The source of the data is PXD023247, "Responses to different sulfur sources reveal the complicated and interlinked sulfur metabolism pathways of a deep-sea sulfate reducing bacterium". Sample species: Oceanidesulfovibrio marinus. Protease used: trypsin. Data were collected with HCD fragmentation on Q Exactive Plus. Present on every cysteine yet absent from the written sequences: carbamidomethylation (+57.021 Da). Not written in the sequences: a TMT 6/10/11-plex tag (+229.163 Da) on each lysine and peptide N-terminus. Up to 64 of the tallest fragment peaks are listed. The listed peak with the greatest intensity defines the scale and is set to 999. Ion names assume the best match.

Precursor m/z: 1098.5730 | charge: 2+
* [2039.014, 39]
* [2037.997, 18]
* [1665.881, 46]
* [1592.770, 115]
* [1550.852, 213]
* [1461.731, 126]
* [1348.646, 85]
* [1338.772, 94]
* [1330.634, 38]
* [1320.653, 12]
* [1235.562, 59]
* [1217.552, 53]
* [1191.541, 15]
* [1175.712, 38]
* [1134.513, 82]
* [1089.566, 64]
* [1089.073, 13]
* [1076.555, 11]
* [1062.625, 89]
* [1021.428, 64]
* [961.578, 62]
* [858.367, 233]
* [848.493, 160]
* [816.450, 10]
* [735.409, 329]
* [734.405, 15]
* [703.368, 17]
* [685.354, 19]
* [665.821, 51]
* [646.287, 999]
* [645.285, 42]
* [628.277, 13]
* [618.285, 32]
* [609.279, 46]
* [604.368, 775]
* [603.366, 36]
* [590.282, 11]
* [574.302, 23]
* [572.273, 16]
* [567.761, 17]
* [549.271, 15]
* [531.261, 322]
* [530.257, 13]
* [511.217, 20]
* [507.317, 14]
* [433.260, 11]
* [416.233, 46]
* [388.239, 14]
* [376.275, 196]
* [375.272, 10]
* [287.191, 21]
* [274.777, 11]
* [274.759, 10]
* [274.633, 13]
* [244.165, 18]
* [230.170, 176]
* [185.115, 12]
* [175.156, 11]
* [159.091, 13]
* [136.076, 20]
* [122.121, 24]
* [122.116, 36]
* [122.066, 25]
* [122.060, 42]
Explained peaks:
mz,ion
376.275,y1 +K
507.317,y2 +M
604.368,y3 +P
735.409,y4 +M
848.493,y5 +I
961.578,y6 +I
1062.625,y7 +T
1175.712,y8 +L
1338.772,y9 +Y
1550.852,y11 +PD
1665.881,y12 +D
287.191,b1 +G
416.233,b2 +E
531.261,b3 +D
646.287,b4 +D
858.367,b6 +PD
1021.428,b7 +Y
1134.513,b8 +L
1235.562,b9 +T
1348.646,b10 +I
1461.731,b11 +I
1592.770,b12 +M
628.277,b4-H2O
1217.552,b9-H2O
1330.634,b10-H2O
388.239,a2
1320.653,a10
1089.566,prec-H2O++
590.282,PDYLT internal
703.368,PDYLTI internal
136.076,imm Y
230.170,whole tag
ID: GEDDPDYLTIIMPMK
Probability correct: 99%
Other possibilities: nothing close
Calculated mass: 2195.1260 Da
Intensity explained: 87%
Backbone bonds with an ion: 13 of 14
Protein: Beta sliding clamp (DQK91_03980, A0A6P1ZNG6)
Location: 362-376
Taxon: Oceanidesulfovibrio marinus
Order not fixed by the main ion series: P5-D6